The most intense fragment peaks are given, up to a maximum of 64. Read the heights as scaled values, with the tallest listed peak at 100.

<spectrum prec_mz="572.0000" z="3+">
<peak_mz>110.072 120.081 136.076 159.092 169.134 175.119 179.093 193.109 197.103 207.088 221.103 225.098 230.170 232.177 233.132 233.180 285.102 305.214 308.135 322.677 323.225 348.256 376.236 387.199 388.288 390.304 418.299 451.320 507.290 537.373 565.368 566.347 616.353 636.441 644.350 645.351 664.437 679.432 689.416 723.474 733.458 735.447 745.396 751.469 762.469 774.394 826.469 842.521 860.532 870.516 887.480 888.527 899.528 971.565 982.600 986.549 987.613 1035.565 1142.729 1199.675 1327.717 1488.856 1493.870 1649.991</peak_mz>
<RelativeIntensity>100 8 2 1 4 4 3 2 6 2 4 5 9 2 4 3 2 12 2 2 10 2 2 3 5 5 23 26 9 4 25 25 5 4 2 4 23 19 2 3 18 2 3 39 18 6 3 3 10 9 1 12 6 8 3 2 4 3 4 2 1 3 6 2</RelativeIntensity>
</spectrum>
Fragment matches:
y1 +K[TMTpro]	451.32
y2 +D	566.35
y3 +I	679.43
y4 +M[Oxidation]	826.47
b1 +[TMTpro]-L	418.30
b2 +F	565.37
b3 +V	664.44
b4 +S	751.47
b5 +H	888.53
b6 +M[Oxidation]	1035.57
y4-64	762.47
y5-64	899.53
b4-18	733.46
b5-18	870.52
b6-64	971.57
b8-64	1199.68
a1	390.30
a2	537.37
a3	636.44
a4	723.47
a5	860.53
int(SH-28)	197.10
int(SH-18)	207.09
int(SH)	225.10
int(HM[Oxidation])	285.10
immonium H	110.07
immonium F	120.08
intact tag	305.21
Shortlist:
1. [TMTpro]-LFVSHM[Oxidation]IDK[TMTpro] (confidence 99%)
Theoretical neutral mass: 1712.9781 Da
Error: +0.1 ppm
Matched intensity: 77%
Source protein: Cytochrome P450 2J2 (CYP2J2, P51589)
Organism: Homo sapiens
Precursor neutral mass: 1712.978 Da
Order taken from the database: none

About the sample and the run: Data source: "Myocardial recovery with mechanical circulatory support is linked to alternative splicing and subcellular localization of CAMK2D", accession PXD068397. The sample was sourced from Homo sapiens. The enzyme used for digestion was trypsin. Instrument = Q Exactive HF-X. Fragments with a clear isotope pattern were recalculated as singly charged ions.